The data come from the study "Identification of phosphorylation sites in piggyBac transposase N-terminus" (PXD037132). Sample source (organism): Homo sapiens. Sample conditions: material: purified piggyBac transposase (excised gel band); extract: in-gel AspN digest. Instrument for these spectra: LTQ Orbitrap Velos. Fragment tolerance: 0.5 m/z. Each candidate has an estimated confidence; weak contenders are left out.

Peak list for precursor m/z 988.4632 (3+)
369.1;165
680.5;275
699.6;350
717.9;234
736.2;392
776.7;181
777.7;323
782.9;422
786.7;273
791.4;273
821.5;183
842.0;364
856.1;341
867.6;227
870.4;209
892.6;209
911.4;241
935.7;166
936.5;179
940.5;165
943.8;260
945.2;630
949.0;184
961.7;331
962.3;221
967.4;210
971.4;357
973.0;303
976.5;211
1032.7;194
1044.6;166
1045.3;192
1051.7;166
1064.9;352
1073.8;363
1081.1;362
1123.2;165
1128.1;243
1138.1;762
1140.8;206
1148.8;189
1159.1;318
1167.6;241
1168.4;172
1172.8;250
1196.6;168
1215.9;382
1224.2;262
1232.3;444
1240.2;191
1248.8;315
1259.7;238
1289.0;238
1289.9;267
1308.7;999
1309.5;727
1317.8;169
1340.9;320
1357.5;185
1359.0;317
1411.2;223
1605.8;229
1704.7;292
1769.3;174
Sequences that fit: none found
Measured neutral mass: 2962.368 Da